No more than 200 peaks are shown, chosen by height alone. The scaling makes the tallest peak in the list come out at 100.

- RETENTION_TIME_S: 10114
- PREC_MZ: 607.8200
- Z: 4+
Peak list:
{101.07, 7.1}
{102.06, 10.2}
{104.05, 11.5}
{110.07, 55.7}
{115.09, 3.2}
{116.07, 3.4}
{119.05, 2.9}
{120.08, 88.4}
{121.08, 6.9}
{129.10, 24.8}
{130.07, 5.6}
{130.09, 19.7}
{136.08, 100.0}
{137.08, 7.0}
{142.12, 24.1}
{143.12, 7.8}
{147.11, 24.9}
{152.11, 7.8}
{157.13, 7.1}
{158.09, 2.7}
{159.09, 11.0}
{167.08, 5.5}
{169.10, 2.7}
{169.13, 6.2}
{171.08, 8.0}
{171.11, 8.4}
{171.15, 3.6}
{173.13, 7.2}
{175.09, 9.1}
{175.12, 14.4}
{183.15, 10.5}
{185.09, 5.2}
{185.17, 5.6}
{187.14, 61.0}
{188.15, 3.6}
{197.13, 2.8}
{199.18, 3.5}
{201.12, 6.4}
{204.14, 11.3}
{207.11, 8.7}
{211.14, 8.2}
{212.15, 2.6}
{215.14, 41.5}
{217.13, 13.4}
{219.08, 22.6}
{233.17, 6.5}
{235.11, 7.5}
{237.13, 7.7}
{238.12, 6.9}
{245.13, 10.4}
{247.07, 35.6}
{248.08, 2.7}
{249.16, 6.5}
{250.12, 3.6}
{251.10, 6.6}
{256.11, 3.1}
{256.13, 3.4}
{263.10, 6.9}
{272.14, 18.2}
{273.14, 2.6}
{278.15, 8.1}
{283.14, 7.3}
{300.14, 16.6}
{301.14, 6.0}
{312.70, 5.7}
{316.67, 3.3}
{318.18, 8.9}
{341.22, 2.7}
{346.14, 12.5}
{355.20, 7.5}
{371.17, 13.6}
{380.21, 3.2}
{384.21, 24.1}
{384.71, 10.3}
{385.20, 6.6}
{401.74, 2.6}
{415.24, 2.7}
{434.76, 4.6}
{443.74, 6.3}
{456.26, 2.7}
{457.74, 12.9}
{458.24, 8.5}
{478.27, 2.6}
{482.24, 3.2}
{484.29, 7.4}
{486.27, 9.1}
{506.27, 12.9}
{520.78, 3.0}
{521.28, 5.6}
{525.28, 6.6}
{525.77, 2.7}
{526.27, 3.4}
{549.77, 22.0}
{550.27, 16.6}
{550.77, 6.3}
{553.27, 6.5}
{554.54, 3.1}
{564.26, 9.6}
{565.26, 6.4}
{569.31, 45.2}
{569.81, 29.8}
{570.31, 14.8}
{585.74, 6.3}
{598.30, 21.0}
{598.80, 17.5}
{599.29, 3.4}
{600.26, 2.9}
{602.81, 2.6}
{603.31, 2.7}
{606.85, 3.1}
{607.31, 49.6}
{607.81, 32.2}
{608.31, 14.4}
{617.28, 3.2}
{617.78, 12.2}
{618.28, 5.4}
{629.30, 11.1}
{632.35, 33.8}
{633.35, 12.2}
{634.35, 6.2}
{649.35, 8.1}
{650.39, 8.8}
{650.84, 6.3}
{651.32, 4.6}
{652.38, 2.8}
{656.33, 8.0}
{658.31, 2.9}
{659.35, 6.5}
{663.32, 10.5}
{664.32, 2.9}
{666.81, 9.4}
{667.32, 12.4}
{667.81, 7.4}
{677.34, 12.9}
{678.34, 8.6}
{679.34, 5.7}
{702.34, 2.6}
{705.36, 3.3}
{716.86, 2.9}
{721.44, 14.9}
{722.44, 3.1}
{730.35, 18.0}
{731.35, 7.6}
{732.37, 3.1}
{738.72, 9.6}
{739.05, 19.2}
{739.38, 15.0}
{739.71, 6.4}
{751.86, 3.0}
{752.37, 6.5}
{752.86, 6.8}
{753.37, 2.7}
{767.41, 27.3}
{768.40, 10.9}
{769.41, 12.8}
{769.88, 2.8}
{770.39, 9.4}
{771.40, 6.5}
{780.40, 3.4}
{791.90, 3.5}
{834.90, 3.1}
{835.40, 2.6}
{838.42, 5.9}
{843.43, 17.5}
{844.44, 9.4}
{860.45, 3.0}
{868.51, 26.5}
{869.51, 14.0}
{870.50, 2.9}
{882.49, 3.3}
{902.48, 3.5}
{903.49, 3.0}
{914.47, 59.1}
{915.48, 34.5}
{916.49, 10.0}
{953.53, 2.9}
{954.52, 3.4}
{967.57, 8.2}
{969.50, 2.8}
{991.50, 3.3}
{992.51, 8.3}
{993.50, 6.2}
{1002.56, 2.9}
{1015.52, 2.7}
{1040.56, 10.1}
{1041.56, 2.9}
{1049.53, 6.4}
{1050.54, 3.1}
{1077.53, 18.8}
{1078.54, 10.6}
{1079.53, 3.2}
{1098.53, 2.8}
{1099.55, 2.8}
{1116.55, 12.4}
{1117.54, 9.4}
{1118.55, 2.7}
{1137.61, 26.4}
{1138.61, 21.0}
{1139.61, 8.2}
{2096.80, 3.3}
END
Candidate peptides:
- ITPTRTPVDFYPSALHPSGLMK: fairly high
Molecular formula: C111H174N28O31S; Calculated mass: 2427.2621 Da; Backbone bonds with an ion: 10 of 21; Organism: Homo sapiens; Order not shown by the fragments: I1-T2, P3-F10, P17-L20
Peak identities:
ion	m/z
imm. M	104.05
imm. H	110.07
imm. F	120.08
imm. F iso1	121.08
y1-H2O	129.10
y1-NH3	130.09
imm. Y	136.08
imm. Y iso1	137.08
y1	147.11
a2	187.14
a2 iso1	188.15
b2-H2O	197.13
b2	215.14
int PSA-H2O	238.12
int PSA	256.13
y2	278.15
y6++	316.67
int TPTR	456.26
int PSALH	506.27
y10++	520.78
y11++	569.31
y11++ iso1	569.81
y11++ iso2	570.31
y6	632.35
y6 iso1	633.35
y6 iso2	634.35
y12++	650.84
b6-H2O	652.38
y20+++	738.72
y20+++ iso1	739.05
y7-NH3	752.37
y7-NH3 iso1	753.37
y7	769.41
y8	882.49
y9	953.53
y10	1040.56
y10 iso1	1041.56
y11	1137.61
y11 iso1	1138.61
y11 iso2	1139.61

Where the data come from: Taxonomy: Homo sapiens. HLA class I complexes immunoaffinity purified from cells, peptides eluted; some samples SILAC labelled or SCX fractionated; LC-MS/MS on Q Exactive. The sample: material: cells; extract: HLA class I bound peptides (immunoprecipitation); fraction: SCX fraction 3. Note that fragmentation was by HCD.